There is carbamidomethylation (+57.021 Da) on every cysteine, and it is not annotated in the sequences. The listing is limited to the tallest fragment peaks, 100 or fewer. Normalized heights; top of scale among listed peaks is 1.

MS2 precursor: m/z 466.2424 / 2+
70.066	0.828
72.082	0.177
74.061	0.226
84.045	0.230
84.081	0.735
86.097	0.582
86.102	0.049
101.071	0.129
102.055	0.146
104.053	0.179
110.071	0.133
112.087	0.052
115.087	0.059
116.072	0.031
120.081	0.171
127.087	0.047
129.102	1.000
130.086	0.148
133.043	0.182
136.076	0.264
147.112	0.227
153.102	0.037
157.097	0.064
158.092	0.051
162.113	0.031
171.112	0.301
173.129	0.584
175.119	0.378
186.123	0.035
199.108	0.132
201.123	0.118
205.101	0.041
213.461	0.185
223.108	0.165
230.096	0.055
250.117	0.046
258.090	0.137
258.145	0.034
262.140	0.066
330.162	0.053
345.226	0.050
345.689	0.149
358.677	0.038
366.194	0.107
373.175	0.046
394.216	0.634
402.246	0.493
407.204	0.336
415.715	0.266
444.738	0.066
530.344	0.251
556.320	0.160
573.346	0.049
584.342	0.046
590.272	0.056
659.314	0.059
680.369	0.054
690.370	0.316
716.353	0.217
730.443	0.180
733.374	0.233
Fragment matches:
m/z 70.066: imm P
m/z 74.061: a1
m/z 86.097: imm L/I
m/z 112.087: imm R-17
m/z 133.043: imm C(cam)
m/z 158.092: y1-17
m/z 171.112: a2
m/z 175.119: y1
m/z 199.108: b2
m/z 345.226: y3
m/z 358.677: y6-17(2+)
m/z 402.246: y4
m/z 407.204: y7-17(2+)
m/z 415.715: y7(2+)
m/z 556.320: y5-17
m/z 573.346: y5
m/z 716.353: y6-17
m/z 733.374: y6
Candidate: TPCK(+43.01)GGIR
Match probability: 0.85
Mods: carbamylation on K4
Error: -0.3 ppm
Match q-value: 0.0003
Protein match: glutamate dehydrogenase [NAD(P)(+)] (DPMN_024306, A0A9D4LPJ0)
Position in protein: 129-136
Neutral mass: 930.470 Da

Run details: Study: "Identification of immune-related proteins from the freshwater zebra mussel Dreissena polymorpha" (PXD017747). Source species: Dreissena polymorpha. Proteins were subjected to digestion with trypsin. Tandem mass spectra were obtained on Q Exactive HF.